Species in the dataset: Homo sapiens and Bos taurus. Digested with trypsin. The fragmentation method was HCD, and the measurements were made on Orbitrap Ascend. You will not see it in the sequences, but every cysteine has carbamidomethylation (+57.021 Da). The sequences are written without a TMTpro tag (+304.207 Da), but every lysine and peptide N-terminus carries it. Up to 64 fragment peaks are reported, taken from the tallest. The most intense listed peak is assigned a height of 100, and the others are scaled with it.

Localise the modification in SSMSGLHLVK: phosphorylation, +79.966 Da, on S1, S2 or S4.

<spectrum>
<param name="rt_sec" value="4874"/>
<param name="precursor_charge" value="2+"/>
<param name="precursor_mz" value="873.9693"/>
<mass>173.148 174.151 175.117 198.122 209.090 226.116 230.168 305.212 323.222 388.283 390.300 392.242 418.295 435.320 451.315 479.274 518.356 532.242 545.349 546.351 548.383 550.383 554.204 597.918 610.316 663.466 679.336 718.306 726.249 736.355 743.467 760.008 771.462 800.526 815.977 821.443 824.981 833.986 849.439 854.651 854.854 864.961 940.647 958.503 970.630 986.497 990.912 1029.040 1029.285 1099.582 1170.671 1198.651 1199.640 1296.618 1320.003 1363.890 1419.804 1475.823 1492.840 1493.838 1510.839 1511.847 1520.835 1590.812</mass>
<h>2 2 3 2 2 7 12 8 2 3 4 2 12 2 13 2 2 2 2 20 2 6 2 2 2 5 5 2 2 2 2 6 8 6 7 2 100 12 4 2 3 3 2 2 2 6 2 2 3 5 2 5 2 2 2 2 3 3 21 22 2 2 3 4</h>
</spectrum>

b2 at 479.274 and b3 at 610.316 can be matched with the modification on S4, but not with it on S2. The ion evidence from b1 at 392.242, b2 at 479.274 and b3 at 610.316 matches a modified S4 and not a modification on S1. The position is S4, as in SSMS(ph)GLHLVK.

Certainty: very strong
Identified fragments: 305.21 (intact tag) | 392.24 (b1) | 451.32 (y1) | 479.27 (b2) | 550.38 (y2) | 610.32 (b3) | 663.47 (y3) | 679.34 (b4-H3PO4) | 736.36 (b5-H3PO4) | 800.53 (y4) | 824.98 (precursor-H3PO4++) | 849.44 (b6-H3PO4) | 864.96 (precursor-H2O++) | 970.63 (y6) | 986.50 (b7-H3PO4) | 1099.58 (b8-H3PO4) | 1198.65 (b9-H3PO4) | 1296.62 (b9)